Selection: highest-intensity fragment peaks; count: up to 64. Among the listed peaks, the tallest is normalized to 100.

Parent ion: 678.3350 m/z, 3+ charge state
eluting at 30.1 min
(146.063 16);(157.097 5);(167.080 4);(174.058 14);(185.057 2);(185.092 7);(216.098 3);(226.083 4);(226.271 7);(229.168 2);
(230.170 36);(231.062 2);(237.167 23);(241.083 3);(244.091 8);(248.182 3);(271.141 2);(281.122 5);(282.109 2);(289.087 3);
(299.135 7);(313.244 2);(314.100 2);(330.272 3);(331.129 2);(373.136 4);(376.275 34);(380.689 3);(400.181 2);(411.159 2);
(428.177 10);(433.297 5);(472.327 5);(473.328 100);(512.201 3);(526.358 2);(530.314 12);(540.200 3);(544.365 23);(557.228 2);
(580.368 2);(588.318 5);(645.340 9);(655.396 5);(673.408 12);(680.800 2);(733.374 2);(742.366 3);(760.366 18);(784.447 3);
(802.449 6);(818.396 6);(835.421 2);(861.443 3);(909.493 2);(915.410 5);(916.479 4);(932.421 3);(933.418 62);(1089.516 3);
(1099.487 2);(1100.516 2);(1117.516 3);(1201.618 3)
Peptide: [Acetyl]-MDDK[TMT6plex]GDPSNEEAPK[TMT6plex] (confident)
Chemical formula: C79[13C]8H139N19[15N]2O32S; Error: +0.3 ppm; Intensity explained: 81%; Bonds covered: 9 of 13; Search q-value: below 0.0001; From protein: Death-inducer obliterator 1 (DIDO1, Q9BTC0); Taxon: Homo sapiens; Measured neutral mass: 2031.983 Da; Residues the ladder does not order: D3-G5, P7-N9
Ion assignments:
- 146.063: a1
- 157.097: PS-CO internal
- 167.080: PS-H2O internal
- 174.058: b1
- 185.092: PS internal
- 216.098: NE-CO internal
- 226.083: NE-H2O internal
- 230.170: intact tag
- 231.062: DD internal
- 237.167: y2++
- 244.091: NE internal
- 281.122: PSN-H2O internal
- 289.087: b2
- 299.135: PSN internal
- 373.136: NEE internal
- 376.275: y1
- 428.177: PSNE internal
- 473.328: y2
- 526.358: y3-H2O
- 530.314: DK[TMT6plex]G internal
- 544.365: y3
- 588.318: DDK[TMT6plex] internal
- 645.340: DDK[TMT6plex]G internal
- 655.396: y4-H2O
- 673.408: y4
- 680.800: b10++
- 784.447: y5-H2O
- 802.449: y5
- 818.396: b5
- 915.410: b6-H2O
- 933.418: b6
- 1099.487: b8-H2O

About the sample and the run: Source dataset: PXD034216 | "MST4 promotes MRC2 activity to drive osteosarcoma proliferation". Sample source (organism): Homo sapiens. The sample: strain: SaOS-2; material: osteosarcoma cells; tmt mix: MST4 overexpression and empty vector control, three replicates each. Digestion protease: trypsin. Measured on Orbitrap Fusion (HCD).